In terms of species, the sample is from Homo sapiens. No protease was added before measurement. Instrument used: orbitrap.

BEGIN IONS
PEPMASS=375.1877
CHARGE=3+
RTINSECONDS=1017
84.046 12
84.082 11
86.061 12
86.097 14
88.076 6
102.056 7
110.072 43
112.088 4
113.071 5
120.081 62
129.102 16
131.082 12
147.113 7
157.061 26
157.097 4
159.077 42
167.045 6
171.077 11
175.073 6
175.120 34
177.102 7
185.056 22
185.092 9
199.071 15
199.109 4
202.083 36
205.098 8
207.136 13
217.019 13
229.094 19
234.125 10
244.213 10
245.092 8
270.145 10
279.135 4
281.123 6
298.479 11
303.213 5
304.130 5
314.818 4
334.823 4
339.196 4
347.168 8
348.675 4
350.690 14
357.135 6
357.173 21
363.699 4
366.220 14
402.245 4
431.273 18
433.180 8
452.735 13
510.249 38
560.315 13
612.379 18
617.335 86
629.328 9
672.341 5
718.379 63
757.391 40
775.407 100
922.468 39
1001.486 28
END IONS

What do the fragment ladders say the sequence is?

The precursor, m/z 375.1877 with charge state 3+, has neutral mass 1122.541 Da.

y series from the C-terminal end, starting value H2O + H+ (19.018):
y1 175.120: +156.102 = R
y2 303.213: +128.093 = K
y3 431.273: +128.060 = Q
y4 560.315: +129.042 = E
y5 617.335: +57.020 = G
y6 718.379: +101.044 = T
y7 775.407: +57.028 = G
y8 922.468: +147.061 = F
End of the y ladder to MH+: 201.08 = a gap that fits N + S (order open)

Reading, N- to C-terminus: (201.08 Da)FGTGEQKR (unresolved stretches are given as masses).

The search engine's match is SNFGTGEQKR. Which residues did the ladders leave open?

SN weighs 201.075, for the gap of 201.08.
Whole peptide: calculated 1122.542 Da, measured 1122.541.

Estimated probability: 99%
Identified fragments: imm(E-18) (84.046); imm(K-17) (84.082); imm(E) (102.056); imm(R-17) (112.088); imm(F) (120.081); internal GT-28 (131.082); internal GT (159.077); y1 (175.120); internal FG-28 (177.102); b2-17 (185.056); b2 (202.083); internal FG (205.098); y2 (303.213); y6-18(2+) (350.690); y3 (431.273); y8-18(2+) (452.735); y9-17(2+) (510.249); y4 (560.315); y5 (617.335); y6 (718.379); y7-18 (757.391); y7 (775.407); y8 (922.468)